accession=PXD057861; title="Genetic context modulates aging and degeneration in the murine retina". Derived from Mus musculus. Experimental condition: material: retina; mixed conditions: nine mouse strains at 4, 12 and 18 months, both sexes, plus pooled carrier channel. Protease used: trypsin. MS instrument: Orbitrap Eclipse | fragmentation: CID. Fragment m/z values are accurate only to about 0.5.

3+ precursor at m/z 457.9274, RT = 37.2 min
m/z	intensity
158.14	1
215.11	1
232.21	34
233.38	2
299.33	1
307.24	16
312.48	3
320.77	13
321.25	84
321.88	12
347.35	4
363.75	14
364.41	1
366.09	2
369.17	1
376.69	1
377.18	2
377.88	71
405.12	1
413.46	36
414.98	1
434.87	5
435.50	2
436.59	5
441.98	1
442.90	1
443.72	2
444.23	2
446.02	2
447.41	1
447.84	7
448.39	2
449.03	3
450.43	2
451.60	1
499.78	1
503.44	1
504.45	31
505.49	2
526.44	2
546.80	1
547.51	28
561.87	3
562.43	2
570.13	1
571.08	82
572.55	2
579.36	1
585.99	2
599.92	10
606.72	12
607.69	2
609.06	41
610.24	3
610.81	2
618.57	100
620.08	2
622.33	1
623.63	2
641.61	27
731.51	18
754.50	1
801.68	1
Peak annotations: y2 +GR 232.21 | y3 +D 347.35 | y5 +SI 547.51 | y6 +A 618.57 | y7 +I 731.51 | y8 2+ +H 434.87 | b2 +(tmtpro)-AQ 504.45 | b3 +H 641.61 | b3 2+ 321.25 | b4 2+ +I 377.88 | b5 2+ +A 413.46 | b8 2+ +SID 571.08 | b3-H2O 623.63 | b2 M+1 505.49
Candidate: (tmtpro)-AQHIASIDGR
Match confidence: 99%
Runners-up: none
Mods: a TMTpro tag on the N-terminus
Chemical formula: C52[13C]7H99N17[15N]2O18
Bonds covered: 6 of 9
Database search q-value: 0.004
Source protein: Mitochondrial carrier homolog 2 (Mtch2, Q791V5)
Specificity: one end was not made by the enzyme